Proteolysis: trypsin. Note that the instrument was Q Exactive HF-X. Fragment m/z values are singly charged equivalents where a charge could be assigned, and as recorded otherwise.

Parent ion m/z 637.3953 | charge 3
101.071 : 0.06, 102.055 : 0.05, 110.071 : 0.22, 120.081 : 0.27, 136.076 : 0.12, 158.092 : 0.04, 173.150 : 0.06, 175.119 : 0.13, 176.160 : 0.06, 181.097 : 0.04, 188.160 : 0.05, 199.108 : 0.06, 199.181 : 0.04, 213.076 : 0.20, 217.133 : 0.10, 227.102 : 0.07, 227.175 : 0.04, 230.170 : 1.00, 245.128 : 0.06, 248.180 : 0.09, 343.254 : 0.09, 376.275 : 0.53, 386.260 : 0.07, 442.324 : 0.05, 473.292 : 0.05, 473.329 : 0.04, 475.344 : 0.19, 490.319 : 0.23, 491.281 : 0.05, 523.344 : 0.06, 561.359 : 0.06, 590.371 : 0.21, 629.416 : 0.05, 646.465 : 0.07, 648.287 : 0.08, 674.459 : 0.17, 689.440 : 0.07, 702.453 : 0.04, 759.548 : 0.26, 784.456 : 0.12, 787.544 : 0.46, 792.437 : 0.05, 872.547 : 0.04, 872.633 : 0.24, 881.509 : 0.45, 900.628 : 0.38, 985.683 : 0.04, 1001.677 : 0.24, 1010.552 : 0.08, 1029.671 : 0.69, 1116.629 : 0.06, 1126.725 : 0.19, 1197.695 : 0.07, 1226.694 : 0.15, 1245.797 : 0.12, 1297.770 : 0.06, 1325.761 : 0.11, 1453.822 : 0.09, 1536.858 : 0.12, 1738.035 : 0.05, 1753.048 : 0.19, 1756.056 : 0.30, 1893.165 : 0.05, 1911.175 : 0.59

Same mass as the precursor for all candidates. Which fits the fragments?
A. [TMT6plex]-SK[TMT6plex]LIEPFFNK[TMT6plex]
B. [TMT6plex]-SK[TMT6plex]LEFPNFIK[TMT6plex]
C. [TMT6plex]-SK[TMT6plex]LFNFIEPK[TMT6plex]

A
Matched b and y ions: 10 for A, 3 for B and 4 for C.

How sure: 0.99
Peak identities:
376.275 → y1
490.319 → y2
784.456 → y4
881.509 → y5
1010.552 → y6
674.459 → b2
787.544 → b3
900.628 → b4
1029.671 → b5
1126.725 → b6
473.292 → y2-17
646.465 → a2
759.548 → a3
872.633 → a4
1001.677 → a5
102.055 → imm E
120.081 → imm F
230.170 → intact tag